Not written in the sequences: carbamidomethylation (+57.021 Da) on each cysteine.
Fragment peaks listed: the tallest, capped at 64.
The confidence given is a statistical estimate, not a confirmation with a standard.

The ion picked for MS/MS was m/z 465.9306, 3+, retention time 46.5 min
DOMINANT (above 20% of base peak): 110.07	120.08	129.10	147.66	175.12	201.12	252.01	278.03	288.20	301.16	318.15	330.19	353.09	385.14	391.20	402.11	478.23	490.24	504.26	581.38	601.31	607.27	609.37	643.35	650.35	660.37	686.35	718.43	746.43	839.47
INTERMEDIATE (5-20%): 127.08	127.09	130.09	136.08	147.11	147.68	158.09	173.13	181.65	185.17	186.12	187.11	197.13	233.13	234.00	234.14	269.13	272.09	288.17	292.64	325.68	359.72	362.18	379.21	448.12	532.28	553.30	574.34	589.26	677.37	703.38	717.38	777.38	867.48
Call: ELRPLHPYGVSK
Confidence: confident, 99%
Precursor error: +2.1 ppm; Explained intensity: 21%; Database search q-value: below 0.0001; Source protein: Possible GDP-mannose 4,6-dehydratase Gca (GDP-D-mannose dehydratase) (gca, O53634); Precursor neutral mass: 1394.770 Da
Peak assignments:
* 110.07 = imm H
* 129.10 = y1-H2O
* 746.43 = b6
* 609.37 = b5
* 581.38 = a5
* 650.35 = y6
* 136.08 = imm Y
* 187.11 = y4-NH3²⁺
* 532.28 = b9²⁺
* 147.11 = y1
* 130.09 = y1-NH3
* 234.14 = y2
* 325.68 = y6²⁺
* 553.30 = y5
Another precursor seems to contribute: QLHQLGLESSER (3+), giving y1 175.12, b3 379.21, y4 478.23, y5 607.27, b6 677.37, y7 777.38

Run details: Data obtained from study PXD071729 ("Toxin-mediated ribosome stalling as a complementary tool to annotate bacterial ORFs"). The sample was obtained from Mycobacterium tuberculosis H37Rv. Cleavage enzyme: trypsin. The instrument in this experiment was Orbitrap Eclipse.